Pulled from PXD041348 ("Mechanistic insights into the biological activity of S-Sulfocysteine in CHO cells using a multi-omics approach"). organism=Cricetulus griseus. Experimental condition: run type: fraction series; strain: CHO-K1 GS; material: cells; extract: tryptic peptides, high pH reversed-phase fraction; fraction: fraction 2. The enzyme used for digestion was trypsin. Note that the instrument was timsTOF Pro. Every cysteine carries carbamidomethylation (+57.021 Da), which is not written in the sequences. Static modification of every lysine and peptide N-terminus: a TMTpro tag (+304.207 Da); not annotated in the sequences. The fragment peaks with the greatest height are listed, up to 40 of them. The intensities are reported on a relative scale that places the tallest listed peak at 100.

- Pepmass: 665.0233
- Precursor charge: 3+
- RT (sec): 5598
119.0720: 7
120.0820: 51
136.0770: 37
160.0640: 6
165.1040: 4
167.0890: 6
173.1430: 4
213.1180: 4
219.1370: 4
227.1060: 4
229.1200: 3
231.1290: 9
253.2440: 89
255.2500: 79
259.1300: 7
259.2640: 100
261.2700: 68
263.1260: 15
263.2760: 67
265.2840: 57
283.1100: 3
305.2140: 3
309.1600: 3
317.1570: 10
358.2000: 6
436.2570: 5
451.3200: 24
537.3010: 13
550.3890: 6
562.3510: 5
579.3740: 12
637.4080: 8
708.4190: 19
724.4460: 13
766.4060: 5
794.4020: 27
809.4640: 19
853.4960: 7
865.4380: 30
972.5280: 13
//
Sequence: MTQEAFQESSVK
Certainty: secure, 99%
Other contenders: n/a
Modifications: only the fixed ones
Elemental formula: C74[13C]14H143N17[15N]4O28S
Monoisotopic mass: 1992.0483 Da
Precursor mass error: -0.1 ppm
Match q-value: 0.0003
Organism: Cricetulus griseus
Order not fixed by the main ion series: Q3-E4, F6-Q7
Fragment annotation: 120.08: F immonium | 865.44: b5 | 794.40: b4 | 451.32: y1 | 724.45: y4 | 537.30: b2 | 637.41: y3 | 853.50: y5 | 550.39: y2 | 766.41: a4 | 436.26: b1 | 305.21: intact tag